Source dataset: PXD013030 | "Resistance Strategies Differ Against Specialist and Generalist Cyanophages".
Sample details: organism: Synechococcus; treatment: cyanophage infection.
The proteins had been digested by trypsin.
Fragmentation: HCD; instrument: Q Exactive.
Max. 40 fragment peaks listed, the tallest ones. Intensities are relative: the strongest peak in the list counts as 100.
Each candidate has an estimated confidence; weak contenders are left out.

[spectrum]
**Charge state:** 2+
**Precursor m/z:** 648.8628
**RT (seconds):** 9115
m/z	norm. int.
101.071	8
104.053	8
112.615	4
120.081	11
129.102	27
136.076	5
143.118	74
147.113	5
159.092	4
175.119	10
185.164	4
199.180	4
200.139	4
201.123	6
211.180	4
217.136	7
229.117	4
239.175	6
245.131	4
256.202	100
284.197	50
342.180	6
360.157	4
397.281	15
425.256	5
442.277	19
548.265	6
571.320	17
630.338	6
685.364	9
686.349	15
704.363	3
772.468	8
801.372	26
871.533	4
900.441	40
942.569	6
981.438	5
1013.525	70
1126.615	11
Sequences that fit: {"[Carbamidomethyl]-LLLVDDEPGLR": "fair"}
Precursor neutral mass: 1295.711 Da
Annotation:
143.118 a1
175.119 y1
256.202 a2
284.197 b2
397.281 b3
442.277 y4
571.320 y5
686.349 y6
801.372 y7
900.441 y8
1013.525 y9
1126.615 y10